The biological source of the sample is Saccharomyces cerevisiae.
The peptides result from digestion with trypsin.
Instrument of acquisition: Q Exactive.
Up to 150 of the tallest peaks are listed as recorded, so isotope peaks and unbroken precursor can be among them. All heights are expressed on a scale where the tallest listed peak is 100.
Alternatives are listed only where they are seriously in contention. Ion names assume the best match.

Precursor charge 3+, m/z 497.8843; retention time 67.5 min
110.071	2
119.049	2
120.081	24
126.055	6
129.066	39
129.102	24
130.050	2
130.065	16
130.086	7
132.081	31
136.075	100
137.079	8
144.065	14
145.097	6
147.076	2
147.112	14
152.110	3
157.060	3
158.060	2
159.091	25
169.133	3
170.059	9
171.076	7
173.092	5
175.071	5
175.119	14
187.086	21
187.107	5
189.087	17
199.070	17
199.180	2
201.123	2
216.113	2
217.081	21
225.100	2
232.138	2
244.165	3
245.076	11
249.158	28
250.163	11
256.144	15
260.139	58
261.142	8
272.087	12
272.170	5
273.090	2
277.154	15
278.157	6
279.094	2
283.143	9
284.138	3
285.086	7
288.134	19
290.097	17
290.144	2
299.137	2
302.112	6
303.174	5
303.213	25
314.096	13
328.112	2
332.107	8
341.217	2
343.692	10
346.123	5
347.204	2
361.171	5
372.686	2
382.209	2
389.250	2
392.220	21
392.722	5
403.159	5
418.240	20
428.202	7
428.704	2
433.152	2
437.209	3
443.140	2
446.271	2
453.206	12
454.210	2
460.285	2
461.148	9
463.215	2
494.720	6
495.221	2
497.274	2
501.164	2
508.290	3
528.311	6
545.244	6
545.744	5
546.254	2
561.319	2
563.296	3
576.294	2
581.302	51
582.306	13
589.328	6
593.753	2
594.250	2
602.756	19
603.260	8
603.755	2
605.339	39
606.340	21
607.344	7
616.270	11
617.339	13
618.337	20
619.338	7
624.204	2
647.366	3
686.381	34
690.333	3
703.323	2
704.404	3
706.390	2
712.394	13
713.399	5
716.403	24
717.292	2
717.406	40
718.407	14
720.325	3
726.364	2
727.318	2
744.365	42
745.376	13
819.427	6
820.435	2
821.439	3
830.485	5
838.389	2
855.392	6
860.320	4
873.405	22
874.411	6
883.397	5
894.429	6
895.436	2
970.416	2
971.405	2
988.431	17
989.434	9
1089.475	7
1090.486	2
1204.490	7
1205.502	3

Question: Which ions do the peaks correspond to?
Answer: imm(Y) (136.075), a2 (260.139), y4 (581.302), y5 (744.365), y2 (303.213), imm(W) (159.091), y1-H2O (129.102), y6 (873.405), y3 (418.240), y9²⁺ (602.756), b2 (288.134), y7 (988.431), y1 (147.112), internal DTD-H2O (314.096), y4 iso1 (582.306), y7 iso1 (989.434), internal DTDE (461.148), imm(Y) iso1 (137.079), y9²⁺ iso1 (603.260), internal DTD (332.107), a2 iso1 (261.142), y1-NH3 (130.086), y6-H2O²⁺ (428.202), y8 (1089.475), y6-H2O (855.392), y8²⁺ (545.244), y7²⁺ (494.720), y6 iso1 (874.411), internal TDE (346.123), b3 (403.159), y8²⁺ iso1 (545.744), y4-H2O (563.296), y6²⁺ (437.209), y2²⁺ (152.110), internal TDE-H2O (328.112), y8 iso1 (1090.486), y9-H2O²⁺ (593.753), y7-H2O (970.416), y9-H2O²⁺ iso1 (594.250), y7²⁺ iso1 (495.221), y5²⁺ (372.686), y6-H2O²⁺ iso1 (428.704), y7-NH3 (971.405)

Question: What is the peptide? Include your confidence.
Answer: TWDTDEYYDRK (prob. 99%)

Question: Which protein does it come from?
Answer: Transposon Ty1-DR6 Gag-Pol polyprotein (TY1B-DR6, P0C2I3), residues 1266 to 1276; the same sequence is also encoded elsewhere (other genes: 10).

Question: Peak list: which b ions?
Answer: b2 and b3.

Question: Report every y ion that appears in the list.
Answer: y1, y2, y3, y4, y5, y6, y7, y8 and y9.

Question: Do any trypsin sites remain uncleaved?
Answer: Number missed: 1, directly after R10.